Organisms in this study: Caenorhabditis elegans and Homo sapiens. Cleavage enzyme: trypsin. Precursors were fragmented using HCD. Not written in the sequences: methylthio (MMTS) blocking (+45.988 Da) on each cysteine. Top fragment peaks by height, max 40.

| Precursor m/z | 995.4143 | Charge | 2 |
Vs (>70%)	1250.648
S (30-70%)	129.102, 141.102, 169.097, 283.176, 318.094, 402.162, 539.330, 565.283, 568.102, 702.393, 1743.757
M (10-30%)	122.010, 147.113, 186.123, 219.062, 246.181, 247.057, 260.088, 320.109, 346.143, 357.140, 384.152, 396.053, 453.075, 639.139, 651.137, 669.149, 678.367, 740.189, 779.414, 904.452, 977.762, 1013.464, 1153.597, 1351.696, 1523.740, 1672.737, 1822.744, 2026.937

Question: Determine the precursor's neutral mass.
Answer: 1988.814 Da, from (m/z − 1.00728) × 2.

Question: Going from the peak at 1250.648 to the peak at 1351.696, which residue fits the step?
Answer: Gap: 101.048 | Match: threonine (T) | Residue mass: 101.048

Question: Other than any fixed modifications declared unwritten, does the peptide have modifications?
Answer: No modification to report.

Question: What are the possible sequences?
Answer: APCCGDTPSSTVTLGCLVK
Confidence: 0.99

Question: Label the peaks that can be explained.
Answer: [(129.102, "y1-H2O"), (141.102, "a2"), (147.113, "y1"), (169.097, "b2"), (219.062, "internal-PC-CO"), (246.181, "y2"), (247.057, "internal-PC"), (318.094, "b3"), (320.109, "internal-LGC"), (396.053, "internal-PCC"), (453.075, "internal-PCCG"), (565.283, "y5"), (568.102, "internal-PCCGD"), (639.139, "b6"), (669.149, "internal-PCCGDT"), (678.367, "y6"), (740.189, "b7"), (779.414, "y7"), (1153.597, "y11"), (1250.648, "y12"), (1351.696, "y13"), (1523.740, "y15"), (1672.737, "y16")]

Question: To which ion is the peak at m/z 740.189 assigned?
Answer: The m/z 740.189 peak is b7, meaning the first 7 residues (APCCGDT), charge 1+.